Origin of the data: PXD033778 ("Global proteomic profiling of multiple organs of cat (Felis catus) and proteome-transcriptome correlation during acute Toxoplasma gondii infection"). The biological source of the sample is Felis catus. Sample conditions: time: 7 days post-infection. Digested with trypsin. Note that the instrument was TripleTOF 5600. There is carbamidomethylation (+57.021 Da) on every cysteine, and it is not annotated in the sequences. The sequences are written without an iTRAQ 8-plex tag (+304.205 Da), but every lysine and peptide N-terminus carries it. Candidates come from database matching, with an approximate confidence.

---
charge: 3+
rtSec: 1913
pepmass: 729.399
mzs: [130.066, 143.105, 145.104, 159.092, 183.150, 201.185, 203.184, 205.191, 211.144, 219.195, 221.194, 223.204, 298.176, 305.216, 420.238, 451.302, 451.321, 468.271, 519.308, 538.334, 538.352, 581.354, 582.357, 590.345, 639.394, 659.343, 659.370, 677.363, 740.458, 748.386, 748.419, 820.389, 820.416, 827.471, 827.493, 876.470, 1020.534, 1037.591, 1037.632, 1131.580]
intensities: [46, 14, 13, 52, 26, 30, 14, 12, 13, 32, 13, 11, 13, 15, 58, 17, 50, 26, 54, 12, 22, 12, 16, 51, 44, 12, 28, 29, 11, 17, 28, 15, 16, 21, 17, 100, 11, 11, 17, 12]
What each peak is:
immonium W: 159.092
internal PL-28: 183.150
internal PL: 211.144
internal SPL: 298.176
b1: 420.238
y1: 451.321
b2: 519.308
y2: 538.352
b3: 590.345
y3: 639.394
b4-18: 659.370
y4: 740.458
b5: 748.419
y5: 827.471
b6: 876.470
y7: 1037.632
b8-18: 1131.580
Best candidate: DVASAQWSPLSTTSK (confidence 0.99)
PTMs: only the fixed ones
Matched intensity: 59%
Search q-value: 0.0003
Protein: Titin (TTN, A0ABI8A553)
Species: Felis catus
Measured neutral mass: 2185.175 Da
Residues whose order the peaks leave open: S4-A5, W7-S8, P9-L10